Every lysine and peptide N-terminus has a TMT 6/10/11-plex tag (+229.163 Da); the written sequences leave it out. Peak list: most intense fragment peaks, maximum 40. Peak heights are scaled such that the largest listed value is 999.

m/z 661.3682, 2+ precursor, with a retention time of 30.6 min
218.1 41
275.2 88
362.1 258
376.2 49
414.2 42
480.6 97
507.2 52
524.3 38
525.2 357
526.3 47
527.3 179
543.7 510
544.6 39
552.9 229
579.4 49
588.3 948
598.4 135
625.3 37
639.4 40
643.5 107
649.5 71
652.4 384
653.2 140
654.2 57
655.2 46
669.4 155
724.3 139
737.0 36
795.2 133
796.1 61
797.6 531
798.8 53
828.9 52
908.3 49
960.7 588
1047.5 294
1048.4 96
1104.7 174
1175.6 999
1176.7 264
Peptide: ALIAAQYSGAQ
Posterior probability: 99%
Next best: n/a
Modified residues: only the fixed ones
Molecular formula: C56[13C]4H97N14[15N]O18
Theoretical neutral mass: 1320.7241 Da
Mass error: -1.7 ppm
Intensity explained: 61%
Bond coverage: 9 of 10
Precursor neutral mass: 1320.722 Da
Residues whose order the peaks leave open: A1-L2
Peak identities: 1175.6 [b10]; 797.6 [b6]; 652.4 [precursor-H2O(2+)]; 525.2 [y5]; 1047.5 [b8]; 1176.7 [b10 isotope]; 362.1 [y4]; 527.3 [b3]; 1104.7 [b9]; 669.4 [b5]; 653.2 [y6]; 724.3 [y7]; 598.4 [b4]; 795.2 [y8]; 1048.4 [b8 isotope]; 275.2 [y3]; 796.1 [y8 isotope]; 654.2 [y6 isotope]; 507.2 [y5-H2O]; 908.3 [y9]; 526.3 [y5 isotope]; 414.2 [b2]; 218.1 [y2]

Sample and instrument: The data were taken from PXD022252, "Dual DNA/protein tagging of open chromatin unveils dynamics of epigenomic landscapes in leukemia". Organism(s): Homo sapiens. Conditions of this sample: material: nuclear lysate; extract: streptavidin enrichment of biotin-tagged chromatin proteins. Proteolytic enzyme: trypsin. Instrument: LTQ Orbitrap (fragmentation by CID). MS2 resolution: low (0.5 m/z tolerance).